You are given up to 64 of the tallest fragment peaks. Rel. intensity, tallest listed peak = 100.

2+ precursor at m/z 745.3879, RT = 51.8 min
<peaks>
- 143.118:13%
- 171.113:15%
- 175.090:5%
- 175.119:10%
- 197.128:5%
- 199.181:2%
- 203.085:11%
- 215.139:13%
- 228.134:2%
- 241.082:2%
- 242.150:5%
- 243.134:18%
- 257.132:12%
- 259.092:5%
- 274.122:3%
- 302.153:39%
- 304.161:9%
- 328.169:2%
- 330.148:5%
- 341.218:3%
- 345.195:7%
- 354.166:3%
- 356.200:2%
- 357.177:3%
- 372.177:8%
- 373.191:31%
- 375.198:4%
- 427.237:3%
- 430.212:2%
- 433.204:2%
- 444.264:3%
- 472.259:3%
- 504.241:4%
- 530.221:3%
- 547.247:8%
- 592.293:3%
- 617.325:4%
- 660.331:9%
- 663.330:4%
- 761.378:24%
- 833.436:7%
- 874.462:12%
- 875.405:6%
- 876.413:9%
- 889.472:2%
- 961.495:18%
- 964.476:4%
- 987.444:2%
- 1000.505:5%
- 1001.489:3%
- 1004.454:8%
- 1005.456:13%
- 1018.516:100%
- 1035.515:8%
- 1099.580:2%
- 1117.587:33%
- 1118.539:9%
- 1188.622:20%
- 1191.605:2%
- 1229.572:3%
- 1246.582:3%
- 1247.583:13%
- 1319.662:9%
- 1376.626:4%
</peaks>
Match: AVMAVGSLTINEER
Conf.: 0.99
Modifications: none
Calculated monoisotopic mass: 1488.7606 Da
Precursor error: +0.4 ppm
Bonds covered: 12 of 13
Source protein: Glutamate receptor ionotropic, NMDA 2A (Grin2a, P35436)
Residues: 505-518
Taxon: Mus musculus
Measured neutral mass: 1488.761 Da
Fragment annotation: y1 175.119, y2 304.161, y3 433.204, y4 547.247, y5 660.331, y6 761.378, y7 874.462, y8 961.495, y9 1018.516, y10 1117.587, y11 1188.622, y12 1319.662, b2 171.113, b3 302.153, b4 373.191, b5 472.259, y4-NH3 530.221, y9-H2O 1000.505, y9-NH3 1001.489, y10-H2O 1099.580, a2 143.118, a4 345.195, a5 444.264, internal-MA-CO 175.090, internal-LT-H2O 197.128, internal-MA 203.085, internal-LT 215.139, internal-IN 228.134, internal-EE-H2O 241.082, internal-EE 259.092, internal-INE 357.177
Further peaks fit a co-eluting peptide: IEELEEEIEAER, 2+, precursor 744.86. Ions: b2 243.134, b3 372.177, y3 375.198, y4 504.241, y5 617.325, y7 875.405, y8 1004.454, y10 1246.582

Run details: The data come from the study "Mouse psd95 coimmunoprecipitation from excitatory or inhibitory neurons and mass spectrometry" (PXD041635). Sampled organism(s): Mus musculus. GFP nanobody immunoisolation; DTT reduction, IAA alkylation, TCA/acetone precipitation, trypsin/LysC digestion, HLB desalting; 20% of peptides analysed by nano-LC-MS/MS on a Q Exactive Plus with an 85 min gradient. Recorded for this sample: genotype: PSD95-GFP knock-in, Cre in CaMKII excitatory neurons; neuron type: excitatory; extract: GFP nanobody pull-down of PSD95 complexes. The proteins had been digested by trypsin. Fragmentation used: HCD.